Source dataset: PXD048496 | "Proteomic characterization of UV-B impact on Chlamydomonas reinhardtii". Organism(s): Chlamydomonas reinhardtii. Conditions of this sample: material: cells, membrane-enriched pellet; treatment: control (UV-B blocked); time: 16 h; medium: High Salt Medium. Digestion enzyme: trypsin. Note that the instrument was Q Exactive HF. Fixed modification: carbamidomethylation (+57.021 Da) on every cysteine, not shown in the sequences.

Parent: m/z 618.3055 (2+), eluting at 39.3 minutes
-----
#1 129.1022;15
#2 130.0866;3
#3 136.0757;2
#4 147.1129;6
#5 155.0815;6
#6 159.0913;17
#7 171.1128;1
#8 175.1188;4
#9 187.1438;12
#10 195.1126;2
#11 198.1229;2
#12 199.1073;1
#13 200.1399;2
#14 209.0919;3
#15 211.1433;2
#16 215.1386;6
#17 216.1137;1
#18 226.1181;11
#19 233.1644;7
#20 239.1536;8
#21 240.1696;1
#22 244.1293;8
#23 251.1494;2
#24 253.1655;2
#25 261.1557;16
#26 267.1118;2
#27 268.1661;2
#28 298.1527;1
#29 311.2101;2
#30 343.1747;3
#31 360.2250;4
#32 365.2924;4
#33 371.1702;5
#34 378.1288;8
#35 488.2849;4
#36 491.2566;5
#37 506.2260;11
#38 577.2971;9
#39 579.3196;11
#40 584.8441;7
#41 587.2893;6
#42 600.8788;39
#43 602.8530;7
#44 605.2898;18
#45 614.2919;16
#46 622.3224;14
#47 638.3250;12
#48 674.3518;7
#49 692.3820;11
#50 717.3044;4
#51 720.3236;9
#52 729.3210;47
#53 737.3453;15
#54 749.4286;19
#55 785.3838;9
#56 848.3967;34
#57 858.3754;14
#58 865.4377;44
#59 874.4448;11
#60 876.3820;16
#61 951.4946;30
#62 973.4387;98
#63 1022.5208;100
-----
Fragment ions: y1 147.1129, y2 261.1557, y3 360.2250, y5 622.3224, y6 737.3453, y7 865.4377, b3 371.1702, b5 614.2919, b6 729.3210, b7 876.3820, y1-18 129.1022, y1-17 130.0866, y2-17 244.1293, y5-17 605.2898, y6-17 720.3236, b7-18 858.3754, a3 343.1747, a7 848.3967, DDF internal 378.1288, KDDF internal 506.2260, W immonium 159.0913
Call: [+27.9949]-VGWKDDFVNK
Confidence in the match: 0.90
Molecular formula: C57H82N14O17
Monoisotopic mass: 1234.5982 Da
Precursor error: -1.4 ppm
Cleavages seen: 7 of 9
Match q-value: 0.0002
Precursor neutral mass: 1234.596 Da
Residues the ladder does not order: V1-W3